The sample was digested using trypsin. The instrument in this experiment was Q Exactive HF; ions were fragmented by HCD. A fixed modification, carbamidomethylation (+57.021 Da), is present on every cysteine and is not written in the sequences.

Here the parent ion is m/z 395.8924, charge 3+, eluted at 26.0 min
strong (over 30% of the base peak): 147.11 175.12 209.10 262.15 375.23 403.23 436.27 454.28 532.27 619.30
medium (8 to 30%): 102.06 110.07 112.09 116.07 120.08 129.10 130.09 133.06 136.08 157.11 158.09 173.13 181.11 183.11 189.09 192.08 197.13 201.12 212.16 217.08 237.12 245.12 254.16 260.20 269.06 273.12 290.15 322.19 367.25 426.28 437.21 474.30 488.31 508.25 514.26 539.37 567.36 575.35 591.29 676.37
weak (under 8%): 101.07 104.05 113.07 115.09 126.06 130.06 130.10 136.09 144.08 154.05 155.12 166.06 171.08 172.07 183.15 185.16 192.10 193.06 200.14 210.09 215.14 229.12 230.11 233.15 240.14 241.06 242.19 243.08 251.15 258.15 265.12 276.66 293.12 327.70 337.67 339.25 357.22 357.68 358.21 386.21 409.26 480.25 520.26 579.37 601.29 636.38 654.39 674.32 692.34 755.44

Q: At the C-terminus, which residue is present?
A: Arginine (R).

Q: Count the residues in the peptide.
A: 10 residues in total.

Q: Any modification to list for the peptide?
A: None to report.

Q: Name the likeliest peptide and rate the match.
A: {"RPISISEIDR": 0.99}

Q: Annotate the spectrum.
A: 102.06 is imm(E); 112.09 is imm(R-NH3); 157.11 is y_1-H2O; 158.09 is y_1-NH3; 175.12 is y_1; 254.16 is b_2; 273.12 is y_2-NH3; 290.15 is y_2; 327.70 is b_6++; 339.25 is a_3; 367.25 is b_3; 386.21 is y_3-NH3; 403.23 is y_3; 426.28 is a_4; 436.27 is b_4-H2O; 454.28 is b_4; 514.26 is y_4-H2O; 532.27 is y_4; 539.37 is a_5; 567.36 is b_5; 601.29 is y_5-H2O; 619.30 is y_5; 636.38 is b_6-H2O; 654.39 is b_6

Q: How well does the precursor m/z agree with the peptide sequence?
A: Error in ppm: +3.4 (calculated m/z 395.8911).

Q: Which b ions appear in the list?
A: b2, b3, b4, b5 and b6.

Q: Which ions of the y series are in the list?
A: y1, y2, y3, y4 and y5.

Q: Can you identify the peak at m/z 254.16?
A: m/z 254.16 represents b_2, namely the first 2 residues (RP), charge 1+.